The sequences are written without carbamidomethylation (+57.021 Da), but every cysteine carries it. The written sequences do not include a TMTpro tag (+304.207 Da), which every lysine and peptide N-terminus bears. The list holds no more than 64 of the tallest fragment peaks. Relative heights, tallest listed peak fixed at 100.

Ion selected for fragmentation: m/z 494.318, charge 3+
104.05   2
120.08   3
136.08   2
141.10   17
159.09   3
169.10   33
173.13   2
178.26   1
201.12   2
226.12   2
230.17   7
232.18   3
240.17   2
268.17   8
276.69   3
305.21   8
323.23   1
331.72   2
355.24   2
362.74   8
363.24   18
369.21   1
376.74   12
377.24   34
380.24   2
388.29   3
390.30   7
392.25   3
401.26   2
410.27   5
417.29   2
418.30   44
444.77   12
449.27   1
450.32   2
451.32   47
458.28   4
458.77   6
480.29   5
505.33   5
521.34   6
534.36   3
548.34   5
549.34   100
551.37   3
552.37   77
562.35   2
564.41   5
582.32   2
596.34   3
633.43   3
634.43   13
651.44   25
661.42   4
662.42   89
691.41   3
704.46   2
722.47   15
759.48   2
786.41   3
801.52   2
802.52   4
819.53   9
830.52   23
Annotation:
451.32 → y1 +K
552.37 → y2 +T
276.69 → y2^2+
651.44 → y3 +V
722.47 → y4 +A
819.53 → y5 +P
410.27 → y5^2+
418.30 → b1 +L
549.34 → b2 +M
662.42 → b3 +I
759.48 → b4 +P
830.52 → b5 +A
534.36 → y2-H2O
633.43 → y3-H2O
704.46 → y4-H2O
801.52 → y5-H2O
401.26 → y5-H2O^2+
390.30 → a1
521.34 → a2
634.43 → a3
802.52 → a5
141.10 → int PA-CO
169.10 → int PA
173.13 → int VT-CO
201.12 → int VT
268.17 → int PAV
369.21 → int PAVT
104.05 → imm. M
305.21 → whole tag
Best match: LMIPAVTK
Confidence in the match: very high
Calculated mass: 1479.9344 Da
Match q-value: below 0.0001
Protein match: Titin (Ttn, A2ASS6)
Residues: 65-72
Species: Mus musculus
Measured neutral mass: 1479.932 Da
Order taken from the database: none

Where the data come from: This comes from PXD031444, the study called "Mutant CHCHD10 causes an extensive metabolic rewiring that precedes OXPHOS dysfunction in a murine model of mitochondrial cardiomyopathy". The sample under study is from Mus musculus. The sample: material: heart. Protease used: trypsin. The mass spectrometer used was Orbitrap Fusion Lumos, with HCD as the fragmentation method.